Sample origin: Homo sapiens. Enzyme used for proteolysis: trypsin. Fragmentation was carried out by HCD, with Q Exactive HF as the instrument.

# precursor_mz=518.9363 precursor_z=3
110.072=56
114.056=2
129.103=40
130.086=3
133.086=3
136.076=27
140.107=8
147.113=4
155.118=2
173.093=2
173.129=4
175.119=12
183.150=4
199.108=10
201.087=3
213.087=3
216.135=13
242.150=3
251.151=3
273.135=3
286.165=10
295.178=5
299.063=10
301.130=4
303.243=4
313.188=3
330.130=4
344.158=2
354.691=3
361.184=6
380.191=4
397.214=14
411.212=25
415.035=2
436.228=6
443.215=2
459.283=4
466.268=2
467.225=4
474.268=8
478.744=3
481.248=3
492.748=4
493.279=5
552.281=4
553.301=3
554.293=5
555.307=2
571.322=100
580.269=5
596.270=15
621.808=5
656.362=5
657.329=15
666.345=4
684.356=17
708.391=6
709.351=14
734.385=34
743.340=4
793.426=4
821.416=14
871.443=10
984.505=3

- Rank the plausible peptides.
  GK(prop)AEELHYPLGER
Assignment confidence: 0.90

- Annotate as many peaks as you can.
  y1: 175.12
y3: 361.18
y4: 474.27
y5: 571.32
y5²⁺: 286.17
y6: 734.39
y7: 871.44
y7²⁺: 436.23
y10²⁺: 621.81
y11²⁺: 657.33
b2: 242.15
b3: 313.19
b6: 684.36
b7: 821.42
b7²⁺: 411.21
b8²⁺: 492.75
y3-NH3: 344.16
y5-NH3: 554.29
b3-H2O: 295.18
b6-H2O: 666.35
a6: 656.36
a7: 793.43
int. AE-CO: 173.09
int. AE: 201.09
int. LH: 251.15
int. HY-CO: 273.14
int. HY: 301.13
int. AEE: 330.13
int. ELH: 380.19
int. AEEL: 443.22
imm. H: 110.07
imm. Y: 136.08

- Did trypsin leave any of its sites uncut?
  No site was missed.